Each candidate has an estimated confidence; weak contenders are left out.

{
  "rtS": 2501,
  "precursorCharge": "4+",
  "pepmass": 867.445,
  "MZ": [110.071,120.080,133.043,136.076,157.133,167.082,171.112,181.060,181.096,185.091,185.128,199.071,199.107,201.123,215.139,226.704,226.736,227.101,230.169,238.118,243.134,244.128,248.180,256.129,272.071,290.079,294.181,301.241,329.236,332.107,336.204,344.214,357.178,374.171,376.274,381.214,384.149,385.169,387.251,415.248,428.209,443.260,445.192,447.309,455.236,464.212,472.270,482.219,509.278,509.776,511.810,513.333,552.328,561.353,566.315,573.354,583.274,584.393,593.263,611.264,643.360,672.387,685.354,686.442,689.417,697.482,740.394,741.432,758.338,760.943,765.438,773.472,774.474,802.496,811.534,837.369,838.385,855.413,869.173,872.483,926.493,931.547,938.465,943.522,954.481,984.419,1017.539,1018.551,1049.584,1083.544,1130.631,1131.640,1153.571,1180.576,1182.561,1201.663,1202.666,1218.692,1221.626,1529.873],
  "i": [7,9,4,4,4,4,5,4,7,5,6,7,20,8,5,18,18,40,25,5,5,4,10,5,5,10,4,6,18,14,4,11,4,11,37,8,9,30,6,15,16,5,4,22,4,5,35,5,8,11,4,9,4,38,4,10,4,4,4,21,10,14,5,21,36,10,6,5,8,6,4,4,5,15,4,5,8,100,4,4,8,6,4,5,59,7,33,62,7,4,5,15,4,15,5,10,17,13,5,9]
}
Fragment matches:
120.08 → immonium F
167.08 → internal-PS-H2O
171.11 → internal-PT-CO
181.10 → internal-PT-H2O
185.09 → internal-PS
199.11 → internal-PT
201.12 → internal-LS
215.14 → internal-TL
227.10 → internal-PE
230.17 → cleaved tag
238.12 → internal-PSA-H2O
243.13 → internal-EI
256.13 → internal-PSA
344.21 → b1
374.17 → internal-PEF
376.27 → y1
384.15 → internal-PGND
385.17 → internal-EPSA
387.25 → a2
415.25 → b2
447.31 → y2
455.24 → b3-NH3
472.27 → b3
482.22 → internal-PEPSA
509.78 → y7++
561.35 → y3
611.26 → internal-PEPSAE
672.39 → y4-NH3
685.35 → internal-PEFPTL
689.42 → y4
740.39 → b6
765.44 → y12++
802.50 → y5
838.39 → b7-NH3
855.41 → b7
926.49 → a8
931.55 → y6
943.52 → y15-NH3++
954.48 → b8
1018.55 → y7
1131.64 → y8
1180.58 → b10
1201.66 → y9-NH3
1218.69 → y9
1529.87 → y12
Top hit: (tmt)-NAGPGNDVPEPSAEPEFPTLSLSEIQNAK(tmt) - 99%
Elemental formula: C146[13C]8H242N36[15N]2O52 | Theoretical neutral mass: 3465.7669 Da | Intensity explained: 65% | Bonds covered: 17 of 28 | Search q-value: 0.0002 | Residues whose order the peaks leave open: P4-N6, P9-E10, P11-F17, P18-L20

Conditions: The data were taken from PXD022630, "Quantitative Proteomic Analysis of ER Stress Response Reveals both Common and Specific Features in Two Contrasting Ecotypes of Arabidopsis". Sample species: Arabidopsis thaliana. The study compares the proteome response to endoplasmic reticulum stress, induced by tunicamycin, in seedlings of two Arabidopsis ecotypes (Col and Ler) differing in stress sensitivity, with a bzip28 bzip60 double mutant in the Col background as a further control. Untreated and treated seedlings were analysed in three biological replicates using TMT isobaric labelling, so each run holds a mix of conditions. The sample: material: whole seedlings. Cleavage enzyme: trypsin. Setup: Q Exactive, HCD.